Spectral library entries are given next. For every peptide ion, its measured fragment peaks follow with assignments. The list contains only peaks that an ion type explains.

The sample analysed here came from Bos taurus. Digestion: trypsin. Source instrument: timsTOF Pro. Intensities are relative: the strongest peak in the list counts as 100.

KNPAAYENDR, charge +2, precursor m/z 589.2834
243.149 : 2 = b2+
516.224 : 3 = y9-H2O++
696.295 : 4 = y5+
767.331 : 7 = y6+
838.371 : 2 = y7+
935.422 : 30 = y8+
1049.460 : 5 = y9+
1177.557 : 100 = precursor+
Posterior probability: 0.99

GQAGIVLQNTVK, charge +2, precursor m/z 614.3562
242.150 : 8 = internal-LQ
314.150 : 9 = b4+
399.235 : 29 = a5+
410.201 : 8 = b5-NH3+
427.232 : 5 = b5+
461.273 : 14 = y4+
526.307 : 5 = b6+
571.315 : 5 = y5-H2O+
589.329 : 26 = y5+
639.384 : 7 = b7+
702.415 : 84 = y6+
801.485 : 100 = y7+
914.558 : 9 = y8+
971.585 : 71 = y9+
1042.627 : 41 = y10+
Posterior probability: 0.99